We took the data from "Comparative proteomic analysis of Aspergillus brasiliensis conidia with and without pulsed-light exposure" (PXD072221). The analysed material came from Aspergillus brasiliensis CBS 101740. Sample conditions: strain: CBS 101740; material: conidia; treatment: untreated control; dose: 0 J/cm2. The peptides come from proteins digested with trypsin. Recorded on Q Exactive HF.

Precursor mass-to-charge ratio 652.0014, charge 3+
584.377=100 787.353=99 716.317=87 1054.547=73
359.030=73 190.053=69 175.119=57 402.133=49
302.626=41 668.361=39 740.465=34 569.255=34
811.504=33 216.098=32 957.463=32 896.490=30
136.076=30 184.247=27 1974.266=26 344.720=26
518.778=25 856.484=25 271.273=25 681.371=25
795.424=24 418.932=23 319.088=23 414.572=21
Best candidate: TLREPAIDTGLAFC[Carbamidomethyl]YAR
How sure: confident, 99%
Modified residues: carbamidomethylation on C14 | Error: +2.3 ppm | Share of listed intensity explained: 43% | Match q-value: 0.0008 | Taxon: Aspergillus brasiliensis | Neutral mass: 1952.982 Da
Peaks accounted for:
imm Y 136.076
y1 175.119
b10-H2O++ 518.778
y4 569.255
b6 668.361
y5 716.317
y6 787.353
b8 896.490
y8 957.463
b10 1054.547